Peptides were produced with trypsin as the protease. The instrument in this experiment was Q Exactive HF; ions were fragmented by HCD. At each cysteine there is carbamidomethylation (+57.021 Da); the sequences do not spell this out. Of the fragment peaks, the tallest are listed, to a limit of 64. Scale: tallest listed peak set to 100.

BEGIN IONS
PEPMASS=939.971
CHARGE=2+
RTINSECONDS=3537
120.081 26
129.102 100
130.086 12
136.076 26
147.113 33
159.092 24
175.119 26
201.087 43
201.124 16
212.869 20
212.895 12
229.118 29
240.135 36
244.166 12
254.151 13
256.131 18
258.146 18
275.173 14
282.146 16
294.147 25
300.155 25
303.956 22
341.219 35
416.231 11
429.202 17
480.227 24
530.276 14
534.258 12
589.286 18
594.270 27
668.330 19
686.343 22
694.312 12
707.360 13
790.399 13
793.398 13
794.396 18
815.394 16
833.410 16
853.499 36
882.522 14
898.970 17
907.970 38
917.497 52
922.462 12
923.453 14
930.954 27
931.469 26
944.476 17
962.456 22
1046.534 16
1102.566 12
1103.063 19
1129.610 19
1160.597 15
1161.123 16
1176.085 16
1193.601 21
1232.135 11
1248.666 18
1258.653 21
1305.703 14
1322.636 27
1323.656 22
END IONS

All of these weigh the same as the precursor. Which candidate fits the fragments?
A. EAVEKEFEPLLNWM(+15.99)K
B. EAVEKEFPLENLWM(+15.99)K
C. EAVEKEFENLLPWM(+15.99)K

EAVEKEFEPLLNWM(+15.99)K (A). Matching the b and y ions to the spectrum gives 17 for A, 14 for B and 15 for C.

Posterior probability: 99%
Annotated peaks: 147.113 y1 | 294.147 y2 | 480.227 y3 | 594.270 y4 | 707.360 y5 | 917.497 y7 | 1046.534 y8 | 1193.601 y9 | 1322.636 y10 | 790.399 y12(2+) | 201.087 b2 | 300.155 b3 | 429.202 b4 | 686.343 b6 | 833.410 b7 | 962.456 b8 | 793.398 b13(2+) | 129.102 y1-H2O | 130.086 y1-NH3 | 416.231 y3-CH4SO | 530.276 y4-CH4SO | 853.499 y7-CH4SO | 1129.610 y9-CH4SO | 1258.653 y10-CH4SO | 282.146 b3-H2O | 668.330 b6-H2O | 815.394 b7-H2O | 907.970 parent-CH4SO(2+) | 930.954 parent-H2O(2+) | 931.469 parent-NH3(2+) | 201.124 int. VE-CO | 229.118 int. VE | 240.135 int. EK-H2O | 258.146 int. EK | 341.219 int. LLN | 534.258 int. EKEF | 120.081 immonium F | 159.092 immonium W